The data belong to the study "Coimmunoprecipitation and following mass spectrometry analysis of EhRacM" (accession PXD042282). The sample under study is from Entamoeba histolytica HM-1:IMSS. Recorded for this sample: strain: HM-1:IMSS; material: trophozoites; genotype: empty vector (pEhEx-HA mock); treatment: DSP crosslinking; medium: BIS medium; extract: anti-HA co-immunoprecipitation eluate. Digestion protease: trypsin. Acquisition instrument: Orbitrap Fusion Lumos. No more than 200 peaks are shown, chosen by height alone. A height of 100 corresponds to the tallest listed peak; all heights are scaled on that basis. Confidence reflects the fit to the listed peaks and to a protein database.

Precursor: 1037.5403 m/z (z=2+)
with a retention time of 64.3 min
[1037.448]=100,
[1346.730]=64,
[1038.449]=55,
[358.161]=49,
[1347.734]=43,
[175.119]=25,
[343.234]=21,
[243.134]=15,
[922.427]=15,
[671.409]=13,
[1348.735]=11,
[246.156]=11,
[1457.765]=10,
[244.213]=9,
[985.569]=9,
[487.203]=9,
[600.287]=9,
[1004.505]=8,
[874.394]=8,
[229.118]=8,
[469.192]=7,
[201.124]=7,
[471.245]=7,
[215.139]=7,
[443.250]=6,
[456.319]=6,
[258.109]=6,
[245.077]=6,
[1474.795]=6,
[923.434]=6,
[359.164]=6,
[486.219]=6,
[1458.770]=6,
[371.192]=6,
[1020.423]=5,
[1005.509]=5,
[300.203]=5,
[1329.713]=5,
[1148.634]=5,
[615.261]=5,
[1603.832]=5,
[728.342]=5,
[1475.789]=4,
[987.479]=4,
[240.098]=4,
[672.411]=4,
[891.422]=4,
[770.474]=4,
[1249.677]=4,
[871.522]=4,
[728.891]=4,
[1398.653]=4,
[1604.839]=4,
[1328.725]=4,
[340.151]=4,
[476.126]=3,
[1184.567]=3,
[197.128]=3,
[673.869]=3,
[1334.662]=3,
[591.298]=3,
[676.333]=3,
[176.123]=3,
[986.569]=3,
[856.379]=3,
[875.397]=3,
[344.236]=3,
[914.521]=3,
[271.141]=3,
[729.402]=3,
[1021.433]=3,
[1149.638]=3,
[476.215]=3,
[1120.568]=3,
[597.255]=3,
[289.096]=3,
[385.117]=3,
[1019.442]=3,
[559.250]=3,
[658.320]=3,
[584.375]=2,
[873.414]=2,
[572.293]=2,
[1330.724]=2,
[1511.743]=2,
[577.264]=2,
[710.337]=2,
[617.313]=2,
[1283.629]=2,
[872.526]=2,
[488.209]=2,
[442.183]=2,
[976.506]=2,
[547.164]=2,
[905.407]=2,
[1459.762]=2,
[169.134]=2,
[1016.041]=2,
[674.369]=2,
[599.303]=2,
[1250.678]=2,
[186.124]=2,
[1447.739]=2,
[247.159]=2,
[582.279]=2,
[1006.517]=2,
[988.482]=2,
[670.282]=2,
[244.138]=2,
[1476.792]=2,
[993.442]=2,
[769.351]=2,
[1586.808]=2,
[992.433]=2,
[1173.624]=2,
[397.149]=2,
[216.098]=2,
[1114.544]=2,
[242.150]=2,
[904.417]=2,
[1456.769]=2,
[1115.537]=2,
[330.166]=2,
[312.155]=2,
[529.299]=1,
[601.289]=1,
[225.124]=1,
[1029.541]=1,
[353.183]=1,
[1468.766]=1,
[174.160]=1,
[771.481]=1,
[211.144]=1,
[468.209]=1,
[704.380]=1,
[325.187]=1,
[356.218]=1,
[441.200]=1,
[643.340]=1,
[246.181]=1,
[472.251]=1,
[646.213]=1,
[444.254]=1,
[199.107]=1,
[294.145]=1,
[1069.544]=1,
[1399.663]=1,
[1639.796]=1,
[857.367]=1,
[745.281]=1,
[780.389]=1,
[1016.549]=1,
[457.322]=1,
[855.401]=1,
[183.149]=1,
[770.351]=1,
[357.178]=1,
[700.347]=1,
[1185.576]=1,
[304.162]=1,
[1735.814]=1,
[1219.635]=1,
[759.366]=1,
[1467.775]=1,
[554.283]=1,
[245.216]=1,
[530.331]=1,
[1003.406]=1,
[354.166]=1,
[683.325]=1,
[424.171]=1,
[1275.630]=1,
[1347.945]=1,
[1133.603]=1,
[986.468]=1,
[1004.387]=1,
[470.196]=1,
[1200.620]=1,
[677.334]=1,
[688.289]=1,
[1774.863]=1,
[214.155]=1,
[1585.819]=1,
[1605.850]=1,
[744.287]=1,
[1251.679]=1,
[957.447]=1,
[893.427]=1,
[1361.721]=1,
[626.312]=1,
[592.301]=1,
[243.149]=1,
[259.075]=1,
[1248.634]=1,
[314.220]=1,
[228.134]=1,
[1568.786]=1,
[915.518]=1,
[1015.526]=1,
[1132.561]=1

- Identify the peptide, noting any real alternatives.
  IEDLEQPTYNTVSQLPVK, 99%

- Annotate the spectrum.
  - y2 +VK, 246.181
- y3 +P, 343.234
- y4 +L, 456.319
- y5 +Q, 584.375
- y6 +S, 671.409
- y7 +V, 770.474
- y8 +T, 871.522
- y9 +N, 985.569
- y10 +Y, 1148.634
- y11 +T, 1249.677
- y12 +P, 1346.730
- y12^2+, 673.869
- y13 +Q, 1474.795
- y14 +E, 1603.832
- b2 +IE, 243.134
- b3 +D, 358.161
- b4 +L, 471.245
- b5 +E, 600.287
- b6 +Q, 728.342
- y12-18, 1328.725
- y12-17, 1329.713
- y13-18, 1456.769
- y13-17, 1457.765
- y13-18^2+, 728.891
- y14-18, 1585.819
- y14-17, 1586.808
- b2-18, 225.124
- b3-18, 340.151
- b5-18, 582.279
- b6-18, 710.337
- a2, 215.139
- a3, 330.166
- a4, 443.250
- a5, 572.293
- a6, 700.347
- internal-PV-28, 169.134
- internal-LP-28, 183.149
- internal-PV, 197.128
- internal-PT, 199.107
- internal-TV, 201.124
- internal-LP, 211.144
- internal-QL-28, 214.155
- internal-NT, 216.098
- internal-DL, 229.118
- internal-EQ-18, 240.098
- internal-QL, 242.150
- internal-ED, 245.077
- internal-EQ, 258.109
- internal-LEQ-18, 353.183
- internal-LEQ, 371.192
- internal-PTYN, 476.215
- internal-DLEQ, 486.219
- internal-EDLE, 487.203
- internal-PTYNT, 577.264
- internal-PTYNTV, 676.333
- b2 isotope, 244.138
- y3 isotope, 344.236
- b3 isotope, 359.164
- a4 isotope, 444.254
- y4 isotope, 457.322
- b4 isotope, 472.251
- internal-EDLE isotope, 488.209
- b5 isotope, 601.289
- y6 isotope, 672.411
- y12^2+ isotope, 674.369
- internal-PTYNTV isotope, 677.334
- y7 isotope, 771.481
- y8 isotope, 872.526
- y9 isotope, 986.569
- y10 isotope, 1149.638
- y11 isotope, 1250.678
- y11 2nd isotope, 1251.679
- y12-17 isotope, 1330.724
- y12 isotope, 1347.734
- y12 2nd isotope, 1348.735
- y13-17 isotope, 1458.770
- y13-17 2nd isotope, 1459.762
- y13 isotope, 1475.789
- y13 2nd isotope, 1476.792
- y14 isotope, 1604.839
- y14 2nd isotope, 1605.850

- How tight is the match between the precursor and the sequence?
  The deviation from the calculated m/z of 1037.5388 is +1.5 ppm.

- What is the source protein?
  Papain family cysteine protease domain containing protein (EHI_138460, C4M3I8), residues 47 to 64.

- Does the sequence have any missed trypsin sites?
  No missed cleavages.

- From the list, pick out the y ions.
  y2, y3, y4, y5, y6, y7, y8, y9, y10, y11, y12, y13 and y14.